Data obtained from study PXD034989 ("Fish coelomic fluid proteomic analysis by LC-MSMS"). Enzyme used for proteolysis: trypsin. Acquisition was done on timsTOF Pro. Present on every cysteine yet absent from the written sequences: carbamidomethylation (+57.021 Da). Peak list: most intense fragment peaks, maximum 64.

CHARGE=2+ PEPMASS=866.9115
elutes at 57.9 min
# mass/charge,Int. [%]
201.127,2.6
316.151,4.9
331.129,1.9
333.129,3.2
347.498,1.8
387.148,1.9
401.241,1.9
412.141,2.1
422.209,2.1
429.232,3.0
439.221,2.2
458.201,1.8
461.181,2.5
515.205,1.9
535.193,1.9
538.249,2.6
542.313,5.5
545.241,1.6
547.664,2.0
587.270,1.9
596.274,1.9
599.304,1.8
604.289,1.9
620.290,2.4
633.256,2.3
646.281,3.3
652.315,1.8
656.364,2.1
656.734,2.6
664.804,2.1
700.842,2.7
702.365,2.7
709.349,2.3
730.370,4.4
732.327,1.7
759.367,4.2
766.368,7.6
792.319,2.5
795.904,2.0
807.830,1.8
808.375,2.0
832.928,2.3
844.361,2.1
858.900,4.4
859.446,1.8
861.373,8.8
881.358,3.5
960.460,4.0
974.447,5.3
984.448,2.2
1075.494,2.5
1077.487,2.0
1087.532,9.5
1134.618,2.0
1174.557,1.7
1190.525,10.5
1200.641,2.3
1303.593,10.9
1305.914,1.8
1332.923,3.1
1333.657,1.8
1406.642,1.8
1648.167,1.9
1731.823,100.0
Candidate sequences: {"TNDAMIIIECHYPR": "90%"}
Mods: only the fixed ones; Elemental formula: C74H117N21O23S2; Calculated mass: 1731.8073 Da; Mass error: +0.7 ppm; Intensity explained: 13%; Backbone bonds with an ion: 6 of 13; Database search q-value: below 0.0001; Protein: Zona pellucida sperm-binding protein 3 (LOC115197261, A0A673XVQ4); Precursor neutral mass: 1731.808 Da; Order not fixed by the main ion series: T1-D3, A4-M5, C10-R14
Assignments: 331.129 b(3) | 646.281 b(6) | 732.327 y(5) | 759.367 b(7) | 861.373 y(6) | 974.447 y(7) | 1087.532 y(8) | 1200.641 y(9)
Probable co-eluting peptide: SIDLLDDTEYKEYK (2+, m/z 866.42): 316.151 b(3) | 429.232 b(4) | 439.221 y(3) | 1075.494 y(8) | 1190.525 y(9)